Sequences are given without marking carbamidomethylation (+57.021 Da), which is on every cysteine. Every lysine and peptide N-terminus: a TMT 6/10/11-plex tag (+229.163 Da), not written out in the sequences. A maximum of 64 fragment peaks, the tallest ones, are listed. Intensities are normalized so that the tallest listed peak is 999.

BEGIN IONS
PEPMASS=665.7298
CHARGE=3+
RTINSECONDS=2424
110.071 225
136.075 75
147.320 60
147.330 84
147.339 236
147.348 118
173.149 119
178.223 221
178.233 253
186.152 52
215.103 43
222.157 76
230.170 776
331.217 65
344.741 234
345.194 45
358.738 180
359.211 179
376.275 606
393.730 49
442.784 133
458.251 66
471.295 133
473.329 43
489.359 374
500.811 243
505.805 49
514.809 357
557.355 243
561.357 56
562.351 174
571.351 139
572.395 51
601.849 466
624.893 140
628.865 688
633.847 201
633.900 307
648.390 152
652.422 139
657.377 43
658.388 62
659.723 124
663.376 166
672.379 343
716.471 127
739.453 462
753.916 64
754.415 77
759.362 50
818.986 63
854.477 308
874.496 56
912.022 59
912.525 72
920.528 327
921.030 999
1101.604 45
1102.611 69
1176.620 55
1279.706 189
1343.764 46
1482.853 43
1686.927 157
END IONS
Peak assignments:
  230.170 tag ion
  628.865 b8^2
  376.275 y1
  739.453 y4
  489.359 y2
  514.809 b6^2
  672.379 b9^2
  854.477 y5
  1279.706 y10
  358.738 b2^2
  359.211 b1
  562.351 b7-H2O^2
  663.376 b9-H2O^2
  571.351 b7^2
  652.422 y3
  442.784 b4^2
  471.295 b5^2
  716.471 b2
  659.723 parent-H2O^3
  754.415 b10^2 M+1
  136.075 imm. Y
  331.217 a1
  753.916 b10^2
  818.986 y11^2
  505.805 b6-H2O^2
  1343.764 b9
Likeliest peptide: EKPAGSIDSYLK [0.99]
Modified residues: only the fixed ones
Molecular formula: C82[13C]12H154N17[15N]3O26
Monoisotopic mass: 1994.1657 Da
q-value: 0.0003
Taxon: Rattus norvegicus
Observed mass: 1994.168 Da

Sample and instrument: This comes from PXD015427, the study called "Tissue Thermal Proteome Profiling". organism=Rattus norvegicus. Protease: trypsin. MS2 spectra: HCD, acquired on Q Exactive.